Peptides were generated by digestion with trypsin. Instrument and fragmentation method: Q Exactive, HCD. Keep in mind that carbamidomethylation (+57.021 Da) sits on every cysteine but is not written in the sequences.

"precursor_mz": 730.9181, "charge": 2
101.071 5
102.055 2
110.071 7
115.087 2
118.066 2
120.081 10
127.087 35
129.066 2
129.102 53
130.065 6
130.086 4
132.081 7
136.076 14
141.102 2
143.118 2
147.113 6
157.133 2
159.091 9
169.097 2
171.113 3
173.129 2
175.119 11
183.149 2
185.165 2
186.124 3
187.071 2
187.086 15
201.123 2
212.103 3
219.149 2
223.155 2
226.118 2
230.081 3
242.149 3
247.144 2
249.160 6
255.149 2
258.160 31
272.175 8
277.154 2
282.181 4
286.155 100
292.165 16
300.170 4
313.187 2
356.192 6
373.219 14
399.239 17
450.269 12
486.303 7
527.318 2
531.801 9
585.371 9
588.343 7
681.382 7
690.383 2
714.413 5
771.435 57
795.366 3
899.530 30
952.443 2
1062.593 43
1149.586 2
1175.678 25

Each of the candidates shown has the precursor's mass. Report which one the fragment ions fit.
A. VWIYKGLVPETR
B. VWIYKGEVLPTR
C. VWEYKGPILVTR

Chosen: B (VWIYKGEVLPTR). b and y ions matched: 12 for A, 15 for B and 5 for C.

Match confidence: 99%
Interpreted peaks: y1 = 175.119; y3 = 373.219; y4 = 486.303; y5 = 585.371; y6 = 714.413; y7 = 771.435; y8 = 899.530; y8(2+) = 450.269; y9 = 1062.593; y9(2+) = 531.801; y10 = 1175.678; y10(2+) = 588.343; y11(2+) = 681.382; b2 = 286.155; b3 = 399.239; y3-17 = 356.192; a2 = 258.160; internal-KG = 186.124; internal-GE = 187.071; internal-IY-28 = 249.160; internal-WI-28 = 272.175; internal-IY = 277.154; internal-YK = 292.165; internal-WI = 300.170; imm(E) = 102.055; imm(Y) = 136.076; imm(W) = 159.091